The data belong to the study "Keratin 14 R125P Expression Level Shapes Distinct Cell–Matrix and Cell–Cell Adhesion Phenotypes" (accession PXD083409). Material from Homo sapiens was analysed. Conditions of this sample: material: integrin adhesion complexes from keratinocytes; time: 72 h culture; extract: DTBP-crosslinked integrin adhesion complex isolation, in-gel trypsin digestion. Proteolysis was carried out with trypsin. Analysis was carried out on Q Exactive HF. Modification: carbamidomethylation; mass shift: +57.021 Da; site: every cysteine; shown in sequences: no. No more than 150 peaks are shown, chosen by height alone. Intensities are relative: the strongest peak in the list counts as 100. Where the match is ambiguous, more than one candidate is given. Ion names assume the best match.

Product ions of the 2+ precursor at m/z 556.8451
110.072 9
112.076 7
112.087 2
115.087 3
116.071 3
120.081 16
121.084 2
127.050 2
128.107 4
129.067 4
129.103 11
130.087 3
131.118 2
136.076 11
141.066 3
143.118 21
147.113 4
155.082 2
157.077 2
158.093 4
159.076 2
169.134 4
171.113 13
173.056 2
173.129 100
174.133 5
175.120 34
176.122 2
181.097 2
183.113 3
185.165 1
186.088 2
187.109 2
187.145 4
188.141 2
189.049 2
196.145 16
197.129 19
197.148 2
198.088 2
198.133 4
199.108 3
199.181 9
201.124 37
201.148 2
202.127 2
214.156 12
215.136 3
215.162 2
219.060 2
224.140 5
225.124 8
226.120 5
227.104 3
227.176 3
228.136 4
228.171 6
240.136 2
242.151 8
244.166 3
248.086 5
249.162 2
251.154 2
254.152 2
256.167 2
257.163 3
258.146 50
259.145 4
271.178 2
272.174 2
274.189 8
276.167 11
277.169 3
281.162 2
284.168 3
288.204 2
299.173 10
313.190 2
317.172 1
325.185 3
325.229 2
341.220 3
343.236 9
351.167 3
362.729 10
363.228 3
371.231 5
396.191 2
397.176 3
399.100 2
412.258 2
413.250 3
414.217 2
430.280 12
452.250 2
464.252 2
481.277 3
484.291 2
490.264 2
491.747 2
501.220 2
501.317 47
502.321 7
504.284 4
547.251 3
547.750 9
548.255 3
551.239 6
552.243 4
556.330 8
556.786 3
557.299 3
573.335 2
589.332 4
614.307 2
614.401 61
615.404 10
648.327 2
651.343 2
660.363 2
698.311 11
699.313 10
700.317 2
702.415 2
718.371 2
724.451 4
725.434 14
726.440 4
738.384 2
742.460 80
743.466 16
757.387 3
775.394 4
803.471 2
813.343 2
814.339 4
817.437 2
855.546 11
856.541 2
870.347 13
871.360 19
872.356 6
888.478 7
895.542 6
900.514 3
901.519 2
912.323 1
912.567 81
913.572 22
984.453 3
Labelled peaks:
y1 +R: 175.120
y2 +V: 274.189
y3 +K(+27.99): 430.280
y4 +A: 501.317
y5 +L: 614.401
y6 +Q: 742.460
y7 +L: 855.546
y8 +G: 912.567
b2 +SL: 201.124
b3 +G: 258.146
b4 +L: 371.231
y1-NH3: 158.093
y2-NH3: 257.163
y3-NH3: 413.250
y4-NH3: 484.291
y6-NH3: 725.434
y8-NH3: 895.542
b2-H2O: 183.113
b3-H2O: 240.136
b5-H2O: 481.277
a2: 173.129
a4: 343.236
internal-LG-CO: 143.118
internal-LG: 171.113
internal-LQ-CO: 214.156
internal-AK(+27.99): 228.136
internal-K(+27.99)V-CO: 228.171
internal-LQ: 242.151
internal-K(+27.99)V: 256.167
internal-GLQ: 299.173
internal-QLA: 313.190
internal-LAK(+27.99): 341.220
internal-LGLQ: 412.258
imm R-NH3: 112.087
a2 iso1: 174.133
y1 iso1: 176.122
b2 iso1: 202.127
y4 iso1: 502.321
y5 iso1: 615.404
y6-NH3 iso1: 726.440
y6 iso1: 743.466
y8 iso1: 913.572
Candidates:
- SLGLQLAK(+27.99)VR (0.90)
Formula: C49H89N15O14
Cleavages seen: 8 of 9
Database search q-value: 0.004
Organism: Homo sapiens
Observed mass: 1111.676 Da
Residues whose order the peaks leave open: S1-L2